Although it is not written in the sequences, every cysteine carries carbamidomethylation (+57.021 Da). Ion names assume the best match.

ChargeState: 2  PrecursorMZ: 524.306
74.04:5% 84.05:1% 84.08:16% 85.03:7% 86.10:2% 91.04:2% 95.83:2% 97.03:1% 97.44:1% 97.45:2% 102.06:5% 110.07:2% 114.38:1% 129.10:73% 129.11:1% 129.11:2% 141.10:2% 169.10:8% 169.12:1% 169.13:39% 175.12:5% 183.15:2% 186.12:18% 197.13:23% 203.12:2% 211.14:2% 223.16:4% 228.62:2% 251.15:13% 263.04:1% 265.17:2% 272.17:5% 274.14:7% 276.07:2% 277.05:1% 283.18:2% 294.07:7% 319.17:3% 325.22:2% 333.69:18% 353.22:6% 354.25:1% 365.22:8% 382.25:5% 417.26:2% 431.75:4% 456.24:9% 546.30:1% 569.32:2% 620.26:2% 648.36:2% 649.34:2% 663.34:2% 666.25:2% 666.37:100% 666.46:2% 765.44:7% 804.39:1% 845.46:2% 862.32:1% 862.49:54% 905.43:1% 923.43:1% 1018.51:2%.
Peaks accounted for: y1 +R 175.12, y3 +GS 319.17, y4 +H 456.24, y5 +I 569.32, y6 +P 666.37, y6++ 333.69, y7 +V 765.44, y8 +P 862.49, y8++ 431.75, b2 +GK 186.12, b3 +P 283.18, b4 +V 382.25, y6-H2O 648.36, y6-NH3 649.34, y8-NH3 845.46, b2-NH3 169.10, b3-H2O 265.17, a4 354.25, internal-PV-CO 169.13, internal-PI-CO 183.15, internal-PV 197.13, internal-PI 211.14, internal-IH-CO 223.16, internal-IH 251.15, internal-KPV 325.22, imm(K-NH3) 84.08, imm(L/I) 86.10, imm(H) 110.07, imm(R) 129.11
Rank 1: GKPVPIHGSR [very strong]
Share of listed intensity explained: 68%; Backbone bonds with an ion: 7 of 9; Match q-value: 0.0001; Precursor neutral mass: 1046.597 Da; Stretches of unproven order: G1-K2, G8-S9

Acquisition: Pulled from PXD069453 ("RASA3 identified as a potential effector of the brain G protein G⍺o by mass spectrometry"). Sample origin: Mus musculus. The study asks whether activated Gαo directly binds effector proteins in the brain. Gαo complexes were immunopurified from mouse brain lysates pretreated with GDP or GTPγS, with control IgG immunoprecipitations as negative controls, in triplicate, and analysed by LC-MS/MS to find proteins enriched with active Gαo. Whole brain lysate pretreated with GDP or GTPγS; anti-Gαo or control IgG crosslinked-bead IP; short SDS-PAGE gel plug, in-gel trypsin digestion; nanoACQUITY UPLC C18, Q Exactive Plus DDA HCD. Conditions of this sample: material: whole brain lysate immunoprecipitate; treatment: anti-Gαo IP, GTPγS; dose: 100 µM nucleotide; extract: gel plug in-gel tryptic digest. The sample was digested using trypsin. Which instrument and fragmentation? Q Exactive Plus and HCD.